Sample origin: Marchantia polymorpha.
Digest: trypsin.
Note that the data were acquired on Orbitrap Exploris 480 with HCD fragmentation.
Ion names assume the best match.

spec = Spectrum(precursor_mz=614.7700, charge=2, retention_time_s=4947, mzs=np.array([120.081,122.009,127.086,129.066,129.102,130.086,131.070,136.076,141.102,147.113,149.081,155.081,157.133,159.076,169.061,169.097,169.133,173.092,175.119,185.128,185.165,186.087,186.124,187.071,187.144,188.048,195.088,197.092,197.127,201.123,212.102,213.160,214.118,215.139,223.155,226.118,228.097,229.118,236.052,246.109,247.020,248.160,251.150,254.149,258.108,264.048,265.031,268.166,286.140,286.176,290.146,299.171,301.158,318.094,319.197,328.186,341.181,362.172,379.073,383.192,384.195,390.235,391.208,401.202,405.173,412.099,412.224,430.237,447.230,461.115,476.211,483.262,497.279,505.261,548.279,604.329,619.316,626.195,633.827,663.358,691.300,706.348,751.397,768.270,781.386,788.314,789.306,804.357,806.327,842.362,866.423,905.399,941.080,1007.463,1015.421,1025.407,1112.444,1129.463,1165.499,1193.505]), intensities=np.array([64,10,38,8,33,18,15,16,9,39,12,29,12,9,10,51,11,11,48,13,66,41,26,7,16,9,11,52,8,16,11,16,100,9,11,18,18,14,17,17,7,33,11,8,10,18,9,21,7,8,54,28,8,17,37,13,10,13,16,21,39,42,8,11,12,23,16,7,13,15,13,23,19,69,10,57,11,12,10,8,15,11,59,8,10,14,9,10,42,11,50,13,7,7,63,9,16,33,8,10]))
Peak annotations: y1 +K = 147.11 | y2 +T = 248.16 | y3 +A = 319.20 | y4 +A = 390.24 | y5 +D = 505.26 | y6 +V = 604.33 | y7 +F = 751.40 | y8 +D = 866.42 | y9 +C[+45.9877] = 1015.42 | y10 +N = 1129.46 | b2 +VN = 214.12 | y1-H2O = 129.10 | y1-NH3 = 130.09 | y10-NH3 = 1112.44 | b2-NH3 = 197.09 | b4-NH3 = 461.12 | a2 = 186.12 | int DAA = 258.11 | int VDA = 286.14 | int DFV = 362.17 | int NC[+45.9877]D = 379.07 | int C[+45.9877]DF = 412.10 | imm(F) = 120.08
Best match: VNC[+45.9877]DFVDAATK 0.99
Elemental formula: C51H81N13O18S2 | Monoisotopic mass: 1227.5264 Da | Intensity explained: 41% | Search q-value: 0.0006 | Order not shown by the fragments: none